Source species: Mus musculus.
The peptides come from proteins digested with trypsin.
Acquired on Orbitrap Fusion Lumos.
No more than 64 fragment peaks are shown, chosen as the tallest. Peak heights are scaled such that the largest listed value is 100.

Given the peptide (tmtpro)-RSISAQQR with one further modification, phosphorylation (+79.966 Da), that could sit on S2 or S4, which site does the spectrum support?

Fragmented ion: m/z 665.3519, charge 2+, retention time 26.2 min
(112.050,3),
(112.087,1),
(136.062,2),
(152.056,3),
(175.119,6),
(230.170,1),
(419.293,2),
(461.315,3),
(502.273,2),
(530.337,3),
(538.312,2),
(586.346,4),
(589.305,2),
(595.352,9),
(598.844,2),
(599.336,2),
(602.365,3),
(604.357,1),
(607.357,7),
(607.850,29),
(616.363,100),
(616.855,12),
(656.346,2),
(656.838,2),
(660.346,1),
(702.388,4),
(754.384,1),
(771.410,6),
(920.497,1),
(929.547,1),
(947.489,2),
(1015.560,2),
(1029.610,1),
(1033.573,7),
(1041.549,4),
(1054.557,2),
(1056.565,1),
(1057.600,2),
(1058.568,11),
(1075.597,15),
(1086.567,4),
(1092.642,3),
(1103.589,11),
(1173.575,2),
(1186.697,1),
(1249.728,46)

Assigned site S2: (tmtpro)-RS(ph)ISAQQR. S2, not S4, is consistent with y5 at 589.305 and y6 at 702.388.

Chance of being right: 0.99
Ions assigned: 175.119 is y1; 502.273 is y4; 589.305 is y5; 702.388 is y6; 461.315 is b1; 771.410 is y7-H3PO4; 530.337 is b2-H3PO4; 929.547 is b6-H3PO4; 1057.600 is b7-H3PO4; 616.363 is precursor-H3PO4++; 656.346 is precursor-H2O++; 656.838 is precursor-NH3++; 112.087 is imm R-NH3